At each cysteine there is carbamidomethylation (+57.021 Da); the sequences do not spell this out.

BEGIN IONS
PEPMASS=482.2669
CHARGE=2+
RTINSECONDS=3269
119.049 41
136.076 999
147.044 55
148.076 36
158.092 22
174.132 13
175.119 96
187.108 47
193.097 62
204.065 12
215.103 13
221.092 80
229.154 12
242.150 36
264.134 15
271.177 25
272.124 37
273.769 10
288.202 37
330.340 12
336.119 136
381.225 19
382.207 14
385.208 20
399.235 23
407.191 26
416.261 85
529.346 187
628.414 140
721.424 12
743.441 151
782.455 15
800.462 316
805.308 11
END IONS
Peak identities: 175.119 y1, 288.202 y2, 416.261 y3, 529.346 y4, 628.414 y5, 743.441 y6, 800.462 y7, 221.092 b2, 336.119 b3, 158.092 y1-NH3, 271.177 y2-NH3, 399.235 y3-NH3, 782.455 y7-H2O, 193.097 a2, 187.108 internal DV-CO, 215.103 internal DV, 242.150 internal LQ, 272.124 internal GDV, 385.208 internal GDVL, 136.076 Imm-Y
Proposed peptide: YGDVLQIR [99%]
Modifications: none
Calculated monoisotopic mass: 962.5185 Da
Error: +0.7 ppm
Neutral mass: 962.519 Da
Order not shown by the fragments: none

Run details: Taxonomy: Homo sapiens. The sample: clinical group: histologically normal; time: adult; material: liver; extract: basic reversed-phase peptide fractionation; method: basic reversed-phase fractionation, LTQ Orbitrap Elite; fraction: 02. For digestion, trypsin was used. The peptide ions were fragmented by HCD.